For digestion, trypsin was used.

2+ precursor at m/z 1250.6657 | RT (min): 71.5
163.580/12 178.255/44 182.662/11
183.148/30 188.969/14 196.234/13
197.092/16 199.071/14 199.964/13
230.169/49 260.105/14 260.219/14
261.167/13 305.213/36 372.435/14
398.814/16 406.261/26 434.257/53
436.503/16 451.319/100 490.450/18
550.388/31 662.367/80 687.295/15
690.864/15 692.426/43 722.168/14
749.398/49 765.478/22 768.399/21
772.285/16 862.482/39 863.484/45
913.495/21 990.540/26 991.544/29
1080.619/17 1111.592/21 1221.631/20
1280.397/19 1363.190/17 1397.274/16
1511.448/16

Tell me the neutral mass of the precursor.
It is 2499.317 Da, since (m/z − 1.00728) × 2 gives that value.

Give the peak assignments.
y1 +K[TMTpro] at 451.32 | y2 +V at 550.39 | y4 +NT at 765.48 | y7 +SLD at 1080.62 | b1 +[TMTpro]-E at 434.26 | b3 +LD at 662.37 | b4 +S at 749.40 | b5 +L at 862.48 | b6 +Q at 990.54 | y5-NH3 at 863.48 | a1 at 406.26 | cleaved tag at 305.21 | b6 13C at 991.54

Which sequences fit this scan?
{"[TMTpro]-ELDSLQTEAESLDNTVK[TMTpro]": "99%"}

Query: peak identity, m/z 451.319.
It is y1 at m/z 451.319: the last residue (K), charge 1+.